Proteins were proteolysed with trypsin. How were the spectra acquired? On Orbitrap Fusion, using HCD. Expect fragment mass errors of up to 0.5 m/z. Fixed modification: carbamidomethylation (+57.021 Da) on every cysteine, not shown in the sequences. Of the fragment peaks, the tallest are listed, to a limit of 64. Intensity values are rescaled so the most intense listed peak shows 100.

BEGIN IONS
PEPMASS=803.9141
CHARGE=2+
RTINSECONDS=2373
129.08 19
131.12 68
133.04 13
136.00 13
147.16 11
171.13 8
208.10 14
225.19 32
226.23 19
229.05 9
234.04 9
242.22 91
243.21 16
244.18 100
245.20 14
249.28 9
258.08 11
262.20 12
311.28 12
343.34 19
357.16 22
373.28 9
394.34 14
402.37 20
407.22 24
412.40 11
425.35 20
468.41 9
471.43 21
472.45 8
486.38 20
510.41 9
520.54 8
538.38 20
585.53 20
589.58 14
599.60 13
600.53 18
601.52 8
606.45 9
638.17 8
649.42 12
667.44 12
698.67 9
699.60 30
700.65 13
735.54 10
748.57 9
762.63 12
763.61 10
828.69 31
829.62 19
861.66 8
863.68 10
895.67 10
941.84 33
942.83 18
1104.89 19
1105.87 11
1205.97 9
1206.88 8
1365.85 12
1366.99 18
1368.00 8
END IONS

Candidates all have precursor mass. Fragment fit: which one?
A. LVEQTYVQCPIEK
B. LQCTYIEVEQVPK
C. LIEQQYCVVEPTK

Which one? B, LQCTYIEVEQVPK.

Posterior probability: 99%
Identified fragments:
147.16: y(1)
225.19: b(2)-NH3
242.22: b(2)
244.18: y(2)
343.34: y(3)
402.37: b(3)
471.43: y(4)
472.45: y(4) M+1
486.38: b(4)-NH3
600.53: y(5)
601.52: y(5) M+1
649.42: b(5)-NH3
699.60: y(6)
700.65: y(6) M+1
762.63: b(6)-NH3
828.69: y(7)
829.62: y(7) M+1
941.84: y(8)
942.83: y(8) M+1
1104.89: y(9)
1105.87: y(9) M+1
1205.97: y(10)
1206.88: y(10) M+1
1365.85: y(11)